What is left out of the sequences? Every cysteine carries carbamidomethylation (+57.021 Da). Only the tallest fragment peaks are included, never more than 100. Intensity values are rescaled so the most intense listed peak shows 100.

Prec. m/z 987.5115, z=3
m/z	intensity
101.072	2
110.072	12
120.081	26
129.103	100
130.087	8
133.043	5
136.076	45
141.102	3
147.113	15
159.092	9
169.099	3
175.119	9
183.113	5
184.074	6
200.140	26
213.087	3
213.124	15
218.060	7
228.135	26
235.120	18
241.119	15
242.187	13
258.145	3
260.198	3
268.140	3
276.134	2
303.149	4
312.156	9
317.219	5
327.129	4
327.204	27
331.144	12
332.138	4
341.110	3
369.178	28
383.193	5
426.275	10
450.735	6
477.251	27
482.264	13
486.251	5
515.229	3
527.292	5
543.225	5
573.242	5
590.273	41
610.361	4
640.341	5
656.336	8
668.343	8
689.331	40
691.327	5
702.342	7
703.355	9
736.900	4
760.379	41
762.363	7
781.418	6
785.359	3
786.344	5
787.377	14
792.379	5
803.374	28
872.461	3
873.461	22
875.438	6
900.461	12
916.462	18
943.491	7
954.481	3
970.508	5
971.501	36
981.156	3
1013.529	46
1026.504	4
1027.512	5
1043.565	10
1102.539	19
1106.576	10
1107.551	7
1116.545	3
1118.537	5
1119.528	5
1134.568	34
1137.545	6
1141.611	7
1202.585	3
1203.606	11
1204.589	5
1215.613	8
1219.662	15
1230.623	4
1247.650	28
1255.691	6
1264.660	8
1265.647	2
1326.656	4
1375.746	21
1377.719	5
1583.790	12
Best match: QRIEEMLAYLKP(ox)EQLWINPDCGLK (prob. 0.85)
Theoretical neutral mass: 2959.4936 Da
From protein: 5-methyltetrahydropteroyltriglutamate--homocysteine S-methyltransferase (met-8, Q1K5P6)
Precursor neutral mass: 2959.513 Da
Residues whose order the peaks leave open: Q1-E4, P12-Q14, P19-D20
Peak labels:
147.113,y1+
260.198,y2+
317.219,y3+
477.251,y4+
689.331,y6+
803.374,y7+
916.462,y8+
1102.539,y9+
1215.613,y10+
527.292,b4+
656.336,b5+
787.377,b6+
900.461,b7+
450.735,b7++
971.501,b8+
486.251,b8++
1134.568,b9+
1247.650,b10+
1375.746,b11+
129.103,y1-H2O+
130.087,y1-NH3+
242.187,y2-H2O+
785.359,y7-H2O+
786.344,y7-NH3+
1326.656,y11-NH3+
268.140,b2-NH3+
954.481,b8-NH3+
1116.545,b9-H2O+
1230.623,b10-NH3+
101.072,a1+
1106.576,a9+
1219.662,a10+
327.129,internal-NPD
331.144,internal-CGL
543.225,internal-PDCGL
133.043,imm C(cam)
136.076,imm Y
159.092,imm W

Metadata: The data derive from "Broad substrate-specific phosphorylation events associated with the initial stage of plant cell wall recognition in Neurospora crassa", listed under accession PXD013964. Sample species: Neurospora crassa. The sample: strain: FGSC 2489; genotype: wild type; medium: Vogel's salts, pre-grown on 2% sucrose; treatment: cellobiose; dose: 0.5%; time: 2 minute. Peptides were produced with trypsin as the protease. Data acquired on Q Exactive.